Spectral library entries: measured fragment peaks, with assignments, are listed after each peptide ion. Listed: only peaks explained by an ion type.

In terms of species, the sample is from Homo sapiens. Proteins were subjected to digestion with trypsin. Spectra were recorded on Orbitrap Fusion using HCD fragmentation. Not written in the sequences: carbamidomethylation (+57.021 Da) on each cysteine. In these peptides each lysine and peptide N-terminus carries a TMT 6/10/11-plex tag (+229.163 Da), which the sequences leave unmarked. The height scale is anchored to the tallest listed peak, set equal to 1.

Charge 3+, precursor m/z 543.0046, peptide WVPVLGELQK
```
101.071,0.02 imm(Q)
102.055,0.08 imm(E)
159.076,0.02 int. GE-CO
169.134,0.02 int. VP-CO
171.113,0.06 int. LG
187.071,0.13 int. GE
197.129,0.06 int. VP
230.170,0.15 intact tag
242.150,0.05 int. LQ
244.155,0.07 y2-NH3++
252.671,0.05 y2++
300.155,0.11 int. LGE
300.698,0.02 y3-NH3++
309.212,0.04 y3++
367.234,0.02 int. PVLG
376.275,0.63 y1
388.255,0.03 a1
416.249,0.20 b1
486.326,0.06 y2-H2O
487.307,0.23 y2-NH3
496.276,0.02 int. PVLGE
504.334,0.92 y2
515.318,0.95 b2
600.393,0.02 y3-NH3
612.371,0.06 b3
617.419,0.34 y3
683.445,0.12 a4
711.440,1.00 b4
728.450,0.03 y4-H2O
746.462,0.08 y4
785.472,0.04 y5-H2O
786.462,0.03 y5-NH3
796.531,0.03 a5
803.483,0.30 y5
824.524,0.21 b5
881.545,0.21 b6
899.542,0.01 y6-NH3
916.568,0.08 y6
982.595,0.05 a7
1010.588,0.34 b7
1123.671,0.02 b8
```
Reliability: 99%

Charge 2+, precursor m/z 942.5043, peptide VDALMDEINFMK
```
120.081,0.03 imm(F)
230.170,0.94 intact tag
245.077,0.03 int. DE
301.243,0.26 a1
329.238,0.33 b1
376.275,0.55 y1
444.265,1.00 b2
487.308,0.08 a3
507.316,0.34 y2
515.302,0.45 b3
600.393,0.11 a4
628.387,0.58 b4
654.385,0.29 y3
731.434,0.03 a5
751.403,0.04 y4-NH3
759.427,0.28 b5
768.428,0.48 y4
874.455,0.74 b6
881.511,0.24 y5
933.499,0.23 parent-H2O++
975.501,0.08 a7
992.547,0.05 y6-H2O
1003.497,0.53 b7
1010.554,0.49 y6
1088.586,0.04 a8
1108.555,0.04 y7-NH3
1116.580,0.29 b8
1125.580,0.33 y7
1230.624,0.30 b9
1256.621,0.35 y8
1349.702,0.04 a10
1369.705,0.18 y9
1377.693,0.21 b10
1440.744,0.34 y10
1508.735,0.12 b11
1509.734,0.12 b11 isotope
1538.742,0.04 y11-NH3
1555.767,0.29 y11
```
Reliability: 99%